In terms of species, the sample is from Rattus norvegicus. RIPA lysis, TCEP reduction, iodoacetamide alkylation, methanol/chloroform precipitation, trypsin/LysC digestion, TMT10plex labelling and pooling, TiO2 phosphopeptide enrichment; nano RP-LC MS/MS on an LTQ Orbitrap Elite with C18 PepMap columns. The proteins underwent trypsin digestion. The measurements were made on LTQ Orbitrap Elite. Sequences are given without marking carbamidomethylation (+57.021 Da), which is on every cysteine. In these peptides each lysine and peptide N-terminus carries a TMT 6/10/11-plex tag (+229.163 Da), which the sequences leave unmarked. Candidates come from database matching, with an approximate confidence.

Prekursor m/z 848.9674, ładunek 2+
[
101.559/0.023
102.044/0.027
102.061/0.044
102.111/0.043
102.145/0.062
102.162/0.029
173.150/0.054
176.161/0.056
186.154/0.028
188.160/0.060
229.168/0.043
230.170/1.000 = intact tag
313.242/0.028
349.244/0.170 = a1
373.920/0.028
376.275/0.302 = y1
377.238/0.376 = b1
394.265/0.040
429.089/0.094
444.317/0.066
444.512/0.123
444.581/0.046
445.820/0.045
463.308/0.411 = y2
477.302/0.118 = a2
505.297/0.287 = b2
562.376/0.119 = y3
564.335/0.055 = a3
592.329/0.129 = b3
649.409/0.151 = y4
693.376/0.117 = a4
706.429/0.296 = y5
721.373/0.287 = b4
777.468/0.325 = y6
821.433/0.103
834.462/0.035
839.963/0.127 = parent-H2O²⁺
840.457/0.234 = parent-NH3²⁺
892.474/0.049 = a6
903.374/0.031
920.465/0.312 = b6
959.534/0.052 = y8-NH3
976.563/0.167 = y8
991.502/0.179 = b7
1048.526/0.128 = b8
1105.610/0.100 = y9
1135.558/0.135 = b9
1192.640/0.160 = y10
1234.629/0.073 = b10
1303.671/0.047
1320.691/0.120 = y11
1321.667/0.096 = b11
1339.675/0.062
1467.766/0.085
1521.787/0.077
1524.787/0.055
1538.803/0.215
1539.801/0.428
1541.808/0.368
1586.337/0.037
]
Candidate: FQSEQAAGSVSK (99%)
Elemental formula: C68[13C]8H123N17[15N]2O24 | Calculated mass: 1695.9197 Da | Share of listed intensity explained: 71% | Measured neutral mass: 1695.920 Da | Residues the ladder does not order: Q5-A6